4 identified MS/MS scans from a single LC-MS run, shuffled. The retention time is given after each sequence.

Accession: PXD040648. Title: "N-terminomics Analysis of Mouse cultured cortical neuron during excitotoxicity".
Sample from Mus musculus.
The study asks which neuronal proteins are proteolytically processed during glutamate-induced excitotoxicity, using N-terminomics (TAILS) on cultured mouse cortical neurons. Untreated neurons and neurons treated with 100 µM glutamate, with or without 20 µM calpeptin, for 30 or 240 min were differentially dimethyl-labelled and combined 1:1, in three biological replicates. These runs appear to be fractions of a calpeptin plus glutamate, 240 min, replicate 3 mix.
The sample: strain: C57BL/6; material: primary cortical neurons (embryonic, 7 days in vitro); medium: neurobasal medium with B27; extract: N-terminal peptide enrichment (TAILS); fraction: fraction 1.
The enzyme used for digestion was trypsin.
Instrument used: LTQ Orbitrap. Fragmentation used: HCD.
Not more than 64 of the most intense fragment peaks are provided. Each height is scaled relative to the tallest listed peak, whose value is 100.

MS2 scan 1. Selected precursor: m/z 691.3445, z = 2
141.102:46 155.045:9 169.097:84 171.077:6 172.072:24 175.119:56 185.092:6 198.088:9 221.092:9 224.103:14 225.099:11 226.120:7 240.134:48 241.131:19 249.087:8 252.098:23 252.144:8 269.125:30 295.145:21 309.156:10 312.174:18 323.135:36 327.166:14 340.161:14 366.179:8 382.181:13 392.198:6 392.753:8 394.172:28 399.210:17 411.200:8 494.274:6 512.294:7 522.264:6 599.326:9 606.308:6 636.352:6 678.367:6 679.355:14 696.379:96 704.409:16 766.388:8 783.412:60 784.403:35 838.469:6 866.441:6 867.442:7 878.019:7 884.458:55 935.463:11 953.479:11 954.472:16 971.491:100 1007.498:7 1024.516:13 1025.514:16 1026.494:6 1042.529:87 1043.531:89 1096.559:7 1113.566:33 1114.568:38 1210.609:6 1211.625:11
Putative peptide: GNPAASTSPSLSHR, 99%
Identified fragments:
int PA-28 141.10
b2-17 155.05
int PA 169.10
b2 172.07
y1 175.12
int SP 185.09
int SH 225.10
int PAA 240.13
a3 241.13
b3-17 252.10
b3 269.13
b4-17 323.14
int PAAS 327.17
b4 340.16
y3-17 382.18
b5-17 394.17
y3 399.21
b5 411.20
y4 512.29
int PSLSH 522.26
y5 599.33
y6-18 678.37
y6-17 679.36
y6 696.38
y7-17 766.39
y7 783.41
y8-18 866.44
y8 884.46
y9-18 953.48
y9-17 954.47
y9 971.49
y10-18 1024.52
y10-18+i 1025.51
y10 1042.53
y10+i 1043.53
y11 1113.57
y11+i 1114.57
y12 1210.61
RT (min): 95.7

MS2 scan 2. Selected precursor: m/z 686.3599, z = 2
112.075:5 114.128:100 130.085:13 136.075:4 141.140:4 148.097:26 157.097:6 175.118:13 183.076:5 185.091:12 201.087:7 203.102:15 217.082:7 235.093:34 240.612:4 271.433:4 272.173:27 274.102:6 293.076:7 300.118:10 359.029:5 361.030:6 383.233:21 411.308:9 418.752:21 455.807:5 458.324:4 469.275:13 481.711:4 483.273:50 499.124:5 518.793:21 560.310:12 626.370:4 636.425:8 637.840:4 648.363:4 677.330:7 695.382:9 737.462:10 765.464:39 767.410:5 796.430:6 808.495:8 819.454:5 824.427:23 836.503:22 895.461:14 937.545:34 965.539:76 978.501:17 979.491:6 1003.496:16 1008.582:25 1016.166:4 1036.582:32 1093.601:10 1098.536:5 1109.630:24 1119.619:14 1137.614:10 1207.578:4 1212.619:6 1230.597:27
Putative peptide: [Dimethyl]-LIRGPAEAEATTD, 90%
Identified fragments:
a1 114.13
int AE-18 183.08
int TT-18 185.09
int AE 201.09
int TT 203.10
y2-18 217.08
y2 235.09
b7^2 383.23
b3 411.31
b8^2 418.75
b9^2 483.27
b10^2 518.79
b11-18^2 560.31
b6 636.43
a7 737.46
b7 765.46
b8 836.50
a9 937.55
b9 965.54
a10 1008.58
b10 1036.58
a11 1109.63
b11-18 1119.62
b11 1137.61
y12 1230.60
RT (min): 44.0

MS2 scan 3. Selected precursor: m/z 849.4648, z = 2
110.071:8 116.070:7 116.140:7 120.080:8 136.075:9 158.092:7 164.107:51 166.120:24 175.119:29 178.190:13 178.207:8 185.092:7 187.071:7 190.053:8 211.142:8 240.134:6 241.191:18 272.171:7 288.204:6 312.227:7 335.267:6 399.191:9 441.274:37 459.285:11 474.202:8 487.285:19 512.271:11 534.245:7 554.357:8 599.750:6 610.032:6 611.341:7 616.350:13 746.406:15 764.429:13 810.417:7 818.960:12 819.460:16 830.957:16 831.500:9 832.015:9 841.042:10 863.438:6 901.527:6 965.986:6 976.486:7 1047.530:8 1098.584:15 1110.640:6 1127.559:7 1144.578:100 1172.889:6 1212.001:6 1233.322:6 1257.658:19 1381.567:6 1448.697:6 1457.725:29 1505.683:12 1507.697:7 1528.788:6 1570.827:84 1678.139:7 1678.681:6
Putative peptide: [Dimethyl]-VLAELPATELVQAC[Carbamidomethyl]R, 90%
Identified fragments:
y1-17 158.09
y1 175.12
int LP 211.14
b2 241.19
b3 312.23
int PATE 399.19
b4 441.27
int PATEL 512.27
y4 534.25
b5 554.36
int PATELV 611.34
y6 746.41
y8 976.49
y9 1047.53
y10-17 1127.56
y10 1144.58
y11 1257.66
y13 1457.73
y14 1570.83
RT (min): 94.6

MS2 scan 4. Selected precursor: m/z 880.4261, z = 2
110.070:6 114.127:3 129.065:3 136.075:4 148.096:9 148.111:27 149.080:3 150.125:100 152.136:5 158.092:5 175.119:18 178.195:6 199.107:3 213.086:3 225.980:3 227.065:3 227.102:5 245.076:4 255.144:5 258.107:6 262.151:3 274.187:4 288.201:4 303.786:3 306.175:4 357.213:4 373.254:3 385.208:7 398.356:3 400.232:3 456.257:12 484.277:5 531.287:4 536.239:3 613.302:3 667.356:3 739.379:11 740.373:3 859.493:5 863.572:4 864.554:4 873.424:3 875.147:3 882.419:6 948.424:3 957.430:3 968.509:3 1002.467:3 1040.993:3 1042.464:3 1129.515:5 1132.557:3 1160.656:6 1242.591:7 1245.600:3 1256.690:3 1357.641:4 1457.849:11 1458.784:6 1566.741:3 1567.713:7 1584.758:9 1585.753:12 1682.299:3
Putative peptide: [Dimethyl]-FQVDISSSEGPEPSPR, 90%
Identified fragments:
a1 148.11
y1-17 158.09
y1 175.12
y2-17 255.14
y4 456.26
y7 739.38
y10 1042.46
y11 1129.52
y12 1242.59
y13 1357.64
y15-18 1566.74
b15-18 1567.71
y15 1584.76
b15 1585.75
RT (min): 74.1